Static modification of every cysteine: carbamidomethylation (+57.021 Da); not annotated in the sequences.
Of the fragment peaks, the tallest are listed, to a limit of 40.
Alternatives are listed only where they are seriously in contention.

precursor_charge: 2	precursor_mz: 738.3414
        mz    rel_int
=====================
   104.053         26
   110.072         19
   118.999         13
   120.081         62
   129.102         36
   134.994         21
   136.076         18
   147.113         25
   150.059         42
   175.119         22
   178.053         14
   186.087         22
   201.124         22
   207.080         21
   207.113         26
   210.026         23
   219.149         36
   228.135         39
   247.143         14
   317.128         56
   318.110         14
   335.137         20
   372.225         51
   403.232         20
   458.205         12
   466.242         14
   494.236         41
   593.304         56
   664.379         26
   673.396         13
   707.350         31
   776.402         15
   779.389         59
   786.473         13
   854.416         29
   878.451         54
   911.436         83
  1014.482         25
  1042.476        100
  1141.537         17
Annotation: Imm-M at 104.05, Imm-H at 110.07, Imm-F at 120.08, y1 at 150.06, int QG at 186.09, a2 at 201.12, y2 at 207.08, int VQ at 228.14, y3-H2O at 317.13, y3-NH3 at 318.11, y3 at 335.14, a4 at 466.24, b4 at 494.24, b5 at 593.30, b6 at 707.35, b7 at 854.42, b8 at 911.44, a9 at 1014.48, b9 at 1042.48, b10 at 1141.54
Likeliest peptide: DLQHVNFGMVQGM (99%)
Modified residues: none
Theoretical neutral mass: 1474.6697 Da
Explained intensity: 59%
Organism: Saccharomyces cerevisiae
Peptide ends: one end was not made by the enzyme
Order not shown by the fragments: D1-H4

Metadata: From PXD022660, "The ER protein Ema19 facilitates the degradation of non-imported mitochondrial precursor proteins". Species listed for the study: Chlamydomonas reinhardtii and Saccharomyces cerevisiae. Conditions of this sample: material: cell lysate; medium: full medium with 2% glucose; extract: GFP-Trap co-immunoprecipitation, on-bead tryptic digest. The proteins had been digested by trypsin. Instrument | Q Exactive HF. Processing: isotope clusters collapsed and converted to charge 1; other peaks left as measured.